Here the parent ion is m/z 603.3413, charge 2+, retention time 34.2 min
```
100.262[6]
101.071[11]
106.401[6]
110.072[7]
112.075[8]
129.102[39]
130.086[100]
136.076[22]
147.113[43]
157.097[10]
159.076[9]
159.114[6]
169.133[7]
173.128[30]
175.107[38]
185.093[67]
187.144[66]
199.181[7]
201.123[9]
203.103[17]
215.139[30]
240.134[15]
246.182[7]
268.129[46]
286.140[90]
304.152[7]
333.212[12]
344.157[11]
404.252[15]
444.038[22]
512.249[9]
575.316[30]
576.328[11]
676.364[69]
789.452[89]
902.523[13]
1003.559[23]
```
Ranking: {"TTTILTGNASVK": "secure"}
Modifications: none | Molecular formula: C51H92N14O19 | Precursor error: +1.4 ppm | Matched intensity: 75% | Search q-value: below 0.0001 | Observed mass: 1204.668 Da | Residues the ladder does not order: G7-N8
Marked peaks:
129.10	y1-H2O
130.09	y1-NH3
147.11	y1
159.08	int. TG
175.11	a2
185.09	b2-H2O
187.14	int. TI-CO
203.10	b2
215.14	int. TI
246.18	y2
286.14	b3-H2O
304.15	b3
333.21	y3
344.16	int. TGNA
404.25	y4
575.32	y6
676.36	y7
789.45	y8
902.52	y9

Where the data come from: The digest was prepared with trypsin. Which instrument? Q Exactive.